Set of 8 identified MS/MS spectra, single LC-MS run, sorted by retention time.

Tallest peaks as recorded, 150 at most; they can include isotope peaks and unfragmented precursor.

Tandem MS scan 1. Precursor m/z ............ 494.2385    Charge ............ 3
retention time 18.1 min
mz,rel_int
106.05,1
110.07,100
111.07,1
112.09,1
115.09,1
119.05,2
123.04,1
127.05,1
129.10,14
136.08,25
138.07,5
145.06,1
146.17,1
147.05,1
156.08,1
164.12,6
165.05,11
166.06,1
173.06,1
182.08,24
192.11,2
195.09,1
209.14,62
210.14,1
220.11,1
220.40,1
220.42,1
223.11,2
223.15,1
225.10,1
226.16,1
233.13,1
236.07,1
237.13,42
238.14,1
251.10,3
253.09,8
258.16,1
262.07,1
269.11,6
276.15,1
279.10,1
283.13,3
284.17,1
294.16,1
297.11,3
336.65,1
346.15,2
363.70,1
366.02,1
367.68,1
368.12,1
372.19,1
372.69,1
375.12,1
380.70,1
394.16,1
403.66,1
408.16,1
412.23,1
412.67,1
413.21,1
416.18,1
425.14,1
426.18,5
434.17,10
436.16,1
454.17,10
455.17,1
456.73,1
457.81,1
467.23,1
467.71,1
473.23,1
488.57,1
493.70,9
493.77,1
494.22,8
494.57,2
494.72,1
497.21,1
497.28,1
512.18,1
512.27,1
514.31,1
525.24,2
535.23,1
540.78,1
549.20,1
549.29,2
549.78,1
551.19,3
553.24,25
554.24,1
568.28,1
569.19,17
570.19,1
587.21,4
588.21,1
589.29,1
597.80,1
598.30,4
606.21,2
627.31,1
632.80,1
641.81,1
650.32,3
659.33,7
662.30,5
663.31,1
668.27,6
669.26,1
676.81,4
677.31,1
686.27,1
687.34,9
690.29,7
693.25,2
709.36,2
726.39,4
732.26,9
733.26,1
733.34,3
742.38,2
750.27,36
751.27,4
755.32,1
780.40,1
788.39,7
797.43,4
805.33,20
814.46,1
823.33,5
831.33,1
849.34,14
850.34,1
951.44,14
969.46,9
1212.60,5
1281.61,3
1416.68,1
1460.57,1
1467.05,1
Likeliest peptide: KTRQPDAKDGDSY (confident, 99%)
Modified residues: none
Fragment matches: imm R-NH3 (112.09), imm Y (136.08), y1 (182.08), y2-H2O (251.10), y2 (269.11), b6++ (363.70), precursor-NH3+++ (488.57), b4-NH3 (497.28), b9-NH3++ (512.27), b4 (514.31), b10-NH3++ (540.78), b10++ (549.29), b11-H2O++ (597.80), b11-NH3++ (598.30), b12-NH3++ (641.81), b12++ (650.32), y12++ (676.81), y12++ 13C (677.31), b6-NH3 (709.36), b6 (726.39), y7 (755.32), b7-NH3 (780.40), b7 (797.43), b11 (1212.60), b12-H2O (1281.61)
Likely interfering peptide: HVGSGDHDY (2+, m/z 493.70): b2 (237.13), b3 (294.16), y2 (297.11), y3 (434.17), b6 (553.24), y5 (606.21), b7 (690.29), y6 (693.25), y7 (750.27), b8 (805.33), y8 (849.34)

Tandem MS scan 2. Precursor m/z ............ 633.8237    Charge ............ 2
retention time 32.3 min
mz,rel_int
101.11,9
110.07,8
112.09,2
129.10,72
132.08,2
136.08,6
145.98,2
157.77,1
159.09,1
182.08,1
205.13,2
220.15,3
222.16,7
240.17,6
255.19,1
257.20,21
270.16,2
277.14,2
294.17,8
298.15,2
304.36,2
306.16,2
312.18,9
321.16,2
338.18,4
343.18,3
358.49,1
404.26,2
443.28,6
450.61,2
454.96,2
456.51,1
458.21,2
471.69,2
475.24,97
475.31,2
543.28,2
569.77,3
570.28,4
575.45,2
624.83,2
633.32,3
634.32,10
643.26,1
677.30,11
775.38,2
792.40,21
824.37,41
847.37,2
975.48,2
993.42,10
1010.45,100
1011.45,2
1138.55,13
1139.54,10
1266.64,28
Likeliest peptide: KKWFSDHRY (confident, 99%)
Modified residues: none
Fragment matches: a1 (101.11), imm H (110.07), imm R-NH3 (112.09), imm Y (136.08), imm W (159.09), y1 (182.08), b2-NH3 (240.17), b2 (257.20), internal HR (294.17), y2-NH3 (321.16), y2 (338.18), b3 (443.28), y3-NH3 (458.21), y3 (475.24), b8++ (543.28), y8++ (569.77), precursor-H2O++ (624.83), y5 (677.30), b6-NH3 (775.38), b6 (792.40), y6 (824.37), y7-NH3 (993.42), y7 (1010.45), y7 13C (1011.45), y8 (1138.55), precursor (1266.64)

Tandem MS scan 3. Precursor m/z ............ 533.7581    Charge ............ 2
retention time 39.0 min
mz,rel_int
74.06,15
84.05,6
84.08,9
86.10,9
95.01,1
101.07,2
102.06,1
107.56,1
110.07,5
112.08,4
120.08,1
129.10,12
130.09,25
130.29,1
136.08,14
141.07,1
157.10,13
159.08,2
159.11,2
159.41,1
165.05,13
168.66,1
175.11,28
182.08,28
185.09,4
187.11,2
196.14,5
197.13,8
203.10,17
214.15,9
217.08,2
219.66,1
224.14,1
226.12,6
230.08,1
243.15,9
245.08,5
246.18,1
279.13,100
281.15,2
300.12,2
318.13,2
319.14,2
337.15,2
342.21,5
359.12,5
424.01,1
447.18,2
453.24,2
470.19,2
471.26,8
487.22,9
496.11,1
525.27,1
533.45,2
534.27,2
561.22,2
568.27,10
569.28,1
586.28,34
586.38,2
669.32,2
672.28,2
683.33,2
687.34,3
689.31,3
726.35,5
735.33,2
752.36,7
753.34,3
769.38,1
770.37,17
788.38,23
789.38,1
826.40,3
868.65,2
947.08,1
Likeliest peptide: TTDENKVPY (confident, 99%)
Modified residues: none
Fragment matches: a1 (74.06), imm E-H2O (84.05), imm K-NH3 (84.08), imm E (102.06), imm Y (136.08), a2 (175.11), y1 (182.08), b2-H2O (185.09), internal VP (197.13), b2 (203.10), internal TD (217.08), internal NK (243.15), internal DE (245.08), y2 (279.13), b3-H2O (300.12), b3 (318.13), internal NKV (342.21), internal DEN (359.12), b4 (447.18), internal ENKV (471.26), internal DENK (487.22), b5 (561.22), b6-NH3 (672.28), b6 (689.31), b7-H2O (770.37), b7 (788.38), b7 13C (789.38)

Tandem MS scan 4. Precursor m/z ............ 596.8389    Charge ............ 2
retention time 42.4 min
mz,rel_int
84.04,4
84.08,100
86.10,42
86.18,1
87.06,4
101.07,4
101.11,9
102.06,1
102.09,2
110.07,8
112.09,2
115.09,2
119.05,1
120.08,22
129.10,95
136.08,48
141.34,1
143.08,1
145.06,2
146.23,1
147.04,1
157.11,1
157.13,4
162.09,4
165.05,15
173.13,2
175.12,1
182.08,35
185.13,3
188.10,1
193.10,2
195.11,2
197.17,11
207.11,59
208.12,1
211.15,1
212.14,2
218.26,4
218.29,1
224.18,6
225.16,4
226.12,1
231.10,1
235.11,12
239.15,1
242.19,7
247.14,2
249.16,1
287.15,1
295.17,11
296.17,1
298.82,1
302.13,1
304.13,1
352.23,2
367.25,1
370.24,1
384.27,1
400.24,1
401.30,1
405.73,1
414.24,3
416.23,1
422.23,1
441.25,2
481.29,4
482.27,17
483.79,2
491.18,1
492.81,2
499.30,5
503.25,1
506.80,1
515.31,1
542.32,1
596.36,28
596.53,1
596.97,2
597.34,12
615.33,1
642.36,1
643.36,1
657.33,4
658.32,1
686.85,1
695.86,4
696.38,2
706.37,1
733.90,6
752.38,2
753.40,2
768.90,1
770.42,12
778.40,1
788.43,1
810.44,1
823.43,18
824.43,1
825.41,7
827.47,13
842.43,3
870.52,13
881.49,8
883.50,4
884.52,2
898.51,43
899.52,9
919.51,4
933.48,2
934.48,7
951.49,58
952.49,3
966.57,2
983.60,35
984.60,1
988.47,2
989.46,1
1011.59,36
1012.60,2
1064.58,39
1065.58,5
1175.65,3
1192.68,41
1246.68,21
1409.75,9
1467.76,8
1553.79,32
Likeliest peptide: KLQARTEALY (confident, 99%)
Modified residues: none
Fragment matches: imm E-H2O (84.04), imm K-NH3 (84.08), imm L/I (86.10), imm Q (101.07), a1 (101.11), imm E (102.06), imm R-NH3 (112.09), imm Y (136.08), y1 (182.08), b2-H2O (224.18), b2-NH3 (225.16), b2 (242.19), y2 (295.17), y2 13C (296.17), internal TEA (302.13), b3-H2O (352.23), b3 (370.24), b7-NH3++ (405.73), b7++ (414.24), b8-NH3++ (441.25), y6 (752.38), b7-NH3 (810.44), y7 (823.43), y7 13C (824.43), b7 (827.47), a8 (870.52), b8-NH3 (881.49), b8 (898.51), y8-H2O (933.48), y8-NH3 (934.48), y8 (951.49), y8 13C (952.49), a9 (983.60), a9 13C (984.60), b9 (1011.59), b9 13C (1012.60), y9 (1064.58), y9 13C (1065.58)

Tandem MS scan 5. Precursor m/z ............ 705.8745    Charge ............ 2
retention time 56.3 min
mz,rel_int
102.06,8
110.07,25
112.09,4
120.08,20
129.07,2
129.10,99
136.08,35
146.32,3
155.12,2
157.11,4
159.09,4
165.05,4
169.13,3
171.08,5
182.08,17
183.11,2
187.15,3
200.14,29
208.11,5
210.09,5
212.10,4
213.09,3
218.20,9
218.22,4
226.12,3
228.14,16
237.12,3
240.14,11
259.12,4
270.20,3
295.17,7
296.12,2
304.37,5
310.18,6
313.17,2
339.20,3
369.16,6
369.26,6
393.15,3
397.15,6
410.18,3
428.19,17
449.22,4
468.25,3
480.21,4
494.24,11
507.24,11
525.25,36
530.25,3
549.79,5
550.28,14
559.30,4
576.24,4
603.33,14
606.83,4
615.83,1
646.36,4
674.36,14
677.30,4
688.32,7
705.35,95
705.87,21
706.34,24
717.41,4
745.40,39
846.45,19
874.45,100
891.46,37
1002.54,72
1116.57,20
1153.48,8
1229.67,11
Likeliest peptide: RIFGEAAEKNLY (confident, 99%)
Modified residues: none
Fragment matches: imm E (102.06), imm R-NH3 (112.09), imm F (120.08), imm Y (136.08), y1 (182.08), internal NL-CO (200.14), internal NL (228.14), b2 (270.20), y2 (295.17), b10-H2O++ (549.79), b10-NH3++ (550.28), b5 (603.33), b11-NH3++ (606.83), b6 (674.36), precursor++ (705.87), a7 (717.41), b7 (745.40), a8 (846.45), b8 (874.45), b9 (1002.54), b10 (1116.57), b11 (1229.67)

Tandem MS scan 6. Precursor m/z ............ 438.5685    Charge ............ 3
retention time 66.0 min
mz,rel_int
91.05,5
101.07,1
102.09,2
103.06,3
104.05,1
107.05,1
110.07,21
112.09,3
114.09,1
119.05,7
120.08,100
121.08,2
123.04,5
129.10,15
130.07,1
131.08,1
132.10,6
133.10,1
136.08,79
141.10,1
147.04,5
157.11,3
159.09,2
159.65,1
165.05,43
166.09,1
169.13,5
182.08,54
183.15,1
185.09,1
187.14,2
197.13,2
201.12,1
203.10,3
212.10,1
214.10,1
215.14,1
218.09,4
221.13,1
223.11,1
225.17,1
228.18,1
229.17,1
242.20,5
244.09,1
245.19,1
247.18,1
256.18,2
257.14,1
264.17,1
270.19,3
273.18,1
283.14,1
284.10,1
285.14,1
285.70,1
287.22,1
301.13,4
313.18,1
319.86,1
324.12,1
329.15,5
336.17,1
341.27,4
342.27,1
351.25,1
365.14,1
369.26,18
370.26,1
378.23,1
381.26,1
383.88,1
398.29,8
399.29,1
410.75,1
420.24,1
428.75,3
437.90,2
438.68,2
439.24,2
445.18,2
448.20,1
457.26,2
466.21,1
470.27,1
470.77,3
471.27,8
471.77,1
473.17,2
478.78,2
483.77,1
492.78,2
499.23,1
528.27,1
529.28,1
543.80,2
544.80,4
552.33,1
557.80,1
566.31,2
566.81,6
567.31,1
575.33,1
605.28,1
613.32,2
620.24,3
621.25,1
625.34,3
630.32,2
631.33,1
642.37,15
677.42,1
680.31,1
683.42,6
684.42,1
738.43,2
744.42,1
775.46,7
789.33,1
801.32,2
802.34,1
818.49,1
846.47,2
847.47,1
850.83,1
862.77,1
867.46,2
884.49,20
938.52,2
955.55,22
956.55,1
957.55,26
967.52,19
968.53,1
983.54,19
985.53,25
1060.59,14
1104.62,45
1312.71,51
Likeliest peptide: RTLRDIETFY (confident, 99%)
Modified residues: none
Fragment matches: imm R-NH3 (112.09), imm F (120.08), imm F 13C (121.08), imm Y (136.08), y1 (182.08), internal TL-CO (187.14), internal TL-H2O (197.13), internal TL (215.14), internal LR-CO (242.20), b4++ (264.17), internal LR (270.19), b5-NH3++ (313.18), y2 (329.15), b6++ (378.23), b9-H2O++ (557.80), b9++ (566.81), b9++ 13C (567.31), b5-NH3 (625.34), b5 (642.37), b6-NH3 (738.43), b7-NH3 (867.46), b7 (884.49), b8-H2O (967.52), b8-H2O 13C (968.53)

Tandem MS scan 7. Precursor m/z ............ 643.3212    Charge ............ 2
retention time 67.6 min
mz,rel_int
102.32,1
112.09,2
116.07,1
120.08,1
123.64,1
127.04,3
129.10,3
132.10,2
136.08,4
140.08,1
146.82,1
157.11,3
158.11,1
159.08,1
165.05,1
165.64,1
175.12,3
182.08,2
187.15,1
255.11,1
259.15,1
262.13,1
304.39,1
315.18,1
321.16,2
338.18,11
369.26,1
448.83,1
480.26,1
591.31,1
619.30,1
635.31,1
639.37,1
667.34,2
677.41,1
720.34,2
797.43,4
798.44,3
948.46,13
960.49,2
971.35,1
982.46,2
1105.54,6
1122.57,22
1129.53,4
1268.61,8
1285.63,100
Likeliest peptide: RFWETLDRY (confident, 99%)
Modified residues: none
Fragment matches: imm R-NH3 (112.09), imm F (120.08), imm Y (136.08), y1 (182.08), y2-NH3 (321.16), y2 (338.18), b4 (619.30), y5 (667.34), b5 (720.34), b7 (948.46), y7 (982.46), y8 (1129.53), precursor (1285.63)

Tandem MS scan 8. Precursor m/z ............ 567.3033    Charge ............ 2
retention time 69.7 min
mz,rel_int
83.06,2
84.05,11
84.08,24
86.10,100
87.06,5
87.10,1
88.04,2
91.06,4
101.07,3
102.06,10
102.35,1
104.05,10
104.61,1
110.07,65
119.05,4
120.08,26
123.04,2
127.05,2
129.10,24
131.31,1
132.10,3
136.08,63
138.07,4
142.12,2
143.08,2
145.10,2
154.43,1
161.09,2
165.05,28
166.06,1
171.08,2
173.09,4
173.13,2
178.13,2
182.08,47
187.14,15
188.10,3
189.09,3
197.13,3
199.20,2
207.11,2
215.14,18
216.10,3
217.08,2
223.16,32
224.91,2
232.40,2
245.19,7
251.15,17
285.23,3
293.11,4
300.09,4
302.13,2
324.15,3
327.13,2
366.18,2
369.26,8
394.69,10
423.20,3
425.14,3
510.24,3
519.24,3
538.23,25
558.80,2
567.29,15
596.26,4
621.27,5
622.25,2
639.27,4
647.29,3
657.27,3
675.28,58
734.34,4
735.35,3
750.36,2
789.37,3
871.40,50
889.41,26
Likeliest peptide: HIDGDHLTLL (confident, 99%)
Modified residues: none
Fragment matches: imm L/I (86.10), imm L/I 13C (87.10), imm D (88.04), imm H (110.07), y1 (132.10), internal LT-CO (187.14), internal LT-H2O (197.13), internal LT (215.14), a2 (223.16), y2 (245.19), b2 (251.15), b3 (366.18), b7++ (394.69), b4 (423.20), internal DGDH (425.14), b5 (538.23), a6 (647.29), b6-H2O (657.27), b6 (675.28), b8-H2O (871.40), b8 (889.41)

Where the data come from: The sample was sourced from Homo sapiens. Sample conditions: extract: MHC class I immunoprecipitated peptides. There was no protease digestion in this experiment. The measurements were made on orbitrap.